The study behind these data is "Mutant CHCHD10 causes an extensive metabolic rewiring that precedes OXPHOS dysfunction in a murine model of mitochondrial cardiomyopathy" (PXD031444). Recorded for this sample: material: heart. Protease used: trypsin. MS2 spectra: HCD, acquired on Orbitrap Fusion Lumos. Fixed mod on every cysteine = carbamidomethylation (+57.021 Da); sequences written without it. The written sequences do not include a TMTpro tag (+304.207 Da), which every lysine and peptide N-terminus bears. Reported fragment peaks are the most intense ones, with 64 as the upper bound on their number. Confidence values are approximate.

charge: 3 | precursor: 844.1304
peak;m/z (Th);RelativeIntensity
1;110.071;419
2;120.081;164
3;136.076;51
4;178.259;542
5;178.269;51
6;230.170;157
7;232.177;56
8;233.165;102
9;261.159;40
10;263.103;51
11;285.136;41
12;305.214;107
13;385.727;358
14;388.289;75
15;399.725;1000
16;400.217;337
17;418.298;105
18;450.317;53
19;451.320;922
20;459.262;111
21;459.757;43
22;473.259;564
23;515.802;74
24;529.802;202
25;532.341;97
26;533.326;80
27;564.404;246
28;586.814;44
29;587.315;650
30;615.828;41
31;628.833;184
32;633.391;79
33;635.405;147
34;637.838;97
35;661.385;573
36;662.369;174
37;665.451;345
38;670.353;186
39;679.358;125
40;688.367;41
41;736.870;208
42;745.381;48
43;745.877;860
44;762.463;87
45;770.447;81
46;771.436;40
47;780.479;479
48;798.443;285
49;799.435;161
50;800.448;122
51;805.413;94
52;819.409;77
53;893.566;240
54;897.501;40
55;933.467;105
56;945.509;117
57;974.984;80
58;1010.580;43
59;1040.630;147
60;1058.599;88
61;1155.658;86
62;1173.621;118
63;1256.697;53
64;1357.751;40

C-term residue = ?
K = lysine.

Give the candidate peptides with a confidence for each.
LNEHFLN[+0.9840]TTDFLDTIK [confident]

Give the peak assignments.
H immonium: 110.071
F immonium: 120.081
int FL-CO: 233.165
int FL: 261.159
int DF: 263.103
int HF: 285.136
intact tag: 305.214
b4++: 399.725
b1: 418.298
y1: 451.320
b5++: 473.259
b6++: 529.802
b2: 532.341
y2: 564.404
b7++: 587.315
b8-H2O++: 628.833
a3: 633.391
b8++: 637.838
b3: 661.385
y3: 665.451
b9-H2O++: 679.358
b9++: 688.367
b10-H2O++: 736.870
b10++: 745.877
y4-H2O: 762.463
a4: 770.447
y4: 780.479
b4: 798.443
b11++: 819.409
y5: 893.566
b13++: 933.467
b5: 945.509
b14-H2O++: 974.984
y6: 1040.630
b6: 1058.599
y7: 1155.658
b7: 1173.621
y8: 1256.697
y9: 1357.751

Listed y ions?
y1, y2, y3, y4, y5, y6, y7, y8 and y9.